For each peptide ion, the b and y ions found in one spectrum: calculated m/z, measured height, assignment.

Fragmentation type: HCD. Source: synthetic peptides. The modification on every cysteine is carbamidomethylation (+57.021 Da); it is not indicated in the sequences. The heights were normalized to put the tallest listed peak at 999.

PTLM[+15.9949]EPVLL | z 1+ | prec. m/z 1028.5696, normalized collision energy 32
> [199.108 180] b2
> [245.186 160] y2
> [312.192 310] b3
> [441.307 470] y4
> [459.227 739] b4
> [570.350 50] y5
> [588.270 999] b5
> [685.323 170] b6
> [784.391 330] b7
> [897.475 160] b8

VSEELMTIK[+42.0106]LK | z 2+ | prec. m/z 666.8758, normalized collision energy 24
> [147.113 120] y1
> [187.108 190] b2
> [260.197 120] y2
> [316.150 80] b3
> [430.302 310] y3
> [444.783 20] y7++
> [445.193 250] b4
> [509.304 20] y8++
> [543.386 200] y4
> [558.277 210] b5
> [573.826 120] y9++
> [617.342 90] y10++
> [644.434 669] y5
> [689.317 90] b6
> [775.475 999] y6
> [790.365 40] b7
> [888.559 539] y7
> [903.449 30] b8
> [1017.601 370] y8
> [1073.555 40] b9
> [1146.644 280] y9
> [1186.639 40] b10
> [1233.676 220] y10

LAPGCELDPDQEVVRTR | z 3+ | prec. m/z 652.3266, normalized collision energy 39
> [175.119 60] y1
> [185.128 20] b2
> [276.167 30] y2
> [315.706 20] y5++
> [444.257 330] y7++
> [501.770 20] y8++
> [531.336 10] y4
> [550.296 999] y9++
> [607.810 30] y10++
> [630.405 20] y5
> [664.352 50] y11++
> [728.873 30] y12++
> [808.888 40] y13++
> [837.399 120] y14++
> [885.926 20] y15++
> [887.506 30] y7
> [1099.585 40] y9

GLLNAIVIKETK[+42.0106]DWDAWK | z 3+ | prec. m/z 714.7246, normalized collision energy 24
> [147.113 60] y1
> [171.113 290] b2
> [284.197 220] b3
> [333.192 40] y2
> [398.240 120] b4
> [404.229 60] y3
> [469.277 140] b5
> [519.256 40] y4
> [674.830 190] y10++
> [705.336 50] y5
> [731.372 350] y11++
> [780.906 879] y12++
> [820.362 170] y6
> [837.448 999] y13++
> [872.967 619] y14++
> [929.989 999] y15++
> [986.531 549] y16++
> [1220.558 160] y9

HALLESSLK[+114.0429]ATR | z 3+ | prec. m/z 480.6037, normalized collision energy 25
> [175.119 130] y1
> [209.103 140] b2
> [276.167 210] y2
> [282.661 60] b5++
> [295.174 260] y4++
> [322.187 110] b3
> [347.204 689] y3
> [351.716 310] y5++
> [395.233 180] y6++
> [435.271 230] b4
> [438.749 190] y7++
> [503.270 30] y8++
> [547.304 120] b9++
> [559.812 30] y9++
> [564.314 430] b5
> [582.822 40] b10++
> [589.342 999] y4
> [616.354 50] y10++
> [633.346 200] b11++
> [651.346 210] b6
> [651.872 40] y11++
> [702.426 230] y5
> [738.378 360] b7
> [789.458 180] y6
> [851.462 190] b8
> [876.490 140] y7
> [1005.532 50] y8

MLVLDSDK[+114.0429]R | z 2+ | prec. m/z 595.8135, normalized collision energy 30
> [175.119 100] y1
> [245.132 959] b2
> [344.200 380] b3
> [417.257 220] y2
> [424.217 70] y6++
> [473.751 70] y7++
> [532.284 80] y3
> [619.316 300] y4
> [734.343 749] y5
> [847.427 999] y6
> [946.495 789] y7
> [1059.579 110] y8

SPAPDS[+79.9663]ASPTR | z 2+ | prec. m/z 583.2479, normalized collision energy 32
> [175.119 70] y1
> [185.092 819] b2
> [256.129 629] b3
> [373.219 310] y3
> [455.687 739] y8++
> [491.206 220] y9++
> [539.732 60] y10++
> [698.287 200] y6
> [813.314 190] y7
> [910.367 999] y8
> [981.404 290] y9

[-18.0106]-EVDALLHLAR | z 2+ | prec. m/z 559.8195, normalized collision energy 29
> [175.119 110] y1
> [211.108 60] b2
> [246.156 220] y2
> [305.195 110] y5++
> [326.135 290] b3
> [359.240 360] y3
> [361.737 140] y6++
> [397.172 899] b4
> [397.256 260] y7++
> [454.769 170] y8++
> [496.299 999] y4
> [504.303 10] y9++
> [510.256 410] b5
> [609.383 839] y5
> [623.340 50] b6
> [722.467 220] y6
> [760.399 130] b7
> [793.504 50] y7
> [873.483 60] b8
> [908.531 50] y8
> [944.520 40] b9

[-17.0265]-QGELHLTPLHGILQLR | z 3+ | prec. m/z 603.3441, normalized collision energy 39
> [169.061 20] b2
> [175.119 150] y1
> [288.203 40] y2
> [298.103 40] b3
> [381.693 50] b7++
> [416.262 70] y3
> [418.759 430] y7++
> [475.301 20] y8++
> [523.827 80] y9++
> [529.346 240] y4
> [548.246 480] b5
> [555.291 40] b10++
> [574.351 50] y10++
> [583.801 90] b11++
> [640.343 10] b12++
> [642.430 170] y5
> [661.330 200] b6
> [699.451 999] y6
> [762.378 270] b7
> [836.510 250] y7
> [859.431 50] b8
> [949.594 40] y8
> [972.515 130] b9
> [1046.647 90] y9
> [1147.695 30] y10

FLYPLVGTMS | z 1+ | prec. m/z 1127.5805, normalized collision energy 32
> [237.090 90] y2
> [261.160 500] b2
> [338.138 50] y3
> [395.159 40] y4
> [424.223 250] b3
> [494.228 220] y5
> [521.276 250] b4
> [634.360 190] b5
> [704.365 999] y7
> [733.428 190] b6
> [790.450 50] b7
> [867.428 180] y8

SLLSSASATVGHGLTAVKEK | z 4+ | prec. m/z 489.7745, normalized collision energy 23
> [147.113 20] y1
> [201.123 999] b2
> [314.207 180] b3
> [328.194 10] y9+++
> [401.239 50] b4
> [404.250 20] y3
> [413.907 30] y12+++
> [437.586 40] y13+++
> [466.596 60] y14+++
> [490.275 779] y15+++
> [491.788 40] y9++
> [519.286 180] y16+++
> [520.298 150] y10++
> [548.297 470] y17+++
> [559.309 20] b6
> [569.833 130] y11++
> [585.992 759] y18+++
> [620.356 320] y12++
> [655.875 270] y13++
> [675.404 30] y6
> [699.391 669] y14++
> [734.910 500] y15++
> [778.426 829] y16++
> [821.942 390] y17++
> [845.509 20] y8
> [1039.589 10] y10

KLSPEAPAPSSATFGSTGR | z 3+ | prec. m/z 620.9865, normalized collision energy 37
> [175.119 210] y1
> [232.140 50] y2
> [242.186 50] b2
> [329.218 110] b3
> [333.188 50] y3
> [362.205 80] b7++
> [363.182 30] y7++
> [420.220 160] y4
> [477.242 999] y5
> [534.259 80] y11++
> [555.314 100] b5
> [624.310 719] y6
> [626.351 569] b6
> [725.358 639] y7
> [794.441 879] b8
> [796.395 220] y8
> [883.427 240] y9
> [970.459 250] y10
> [978.525 60] b10
> [1067.512 180] y11
> [1136.595 30] b12
> [1138.549 40] y12

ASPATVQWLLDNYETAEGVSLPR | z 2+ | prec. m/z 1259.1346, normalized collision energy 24
> [175.119 145] y1
> [272.172 868] y2
> [385.256 223] y3
> [428.214 158] b5
> [472.288 999] y4
> [527.282 342] b6
> [628.378 657] y6
> [655.341 184] b7
> [757.420 158] y7
> [828.457 394] y8
> [841.420 539] b8
> [929.505 315] y9
> [954.504 500] b9
> [1058.548 394] y10
> [1067.588 276] b10
> [1180.100 973] y21++
> [1221.611 368] y11
> [1335.654 526] y12
> [1450.681 841] y13
> [1459.722 184] b13
> [1563.765 736] y14
> [1676.849 408] y15
> [1862.928 250] y16
> [1990.987 263] y17

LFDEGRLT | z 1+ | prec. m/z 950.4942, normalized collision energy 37
> [120.066 10] y1
> [261.160 210] b2
> [376.187 430] b3
> [389.251 60] y3
> [446.272 470] y4
> [505.229 90] b4
> [562.251 30] b5
> [575.315 999] y5
> [690.342 280] y6
> [718.352 559] b6
> [831.436 70] b7
> [837.410 20] y7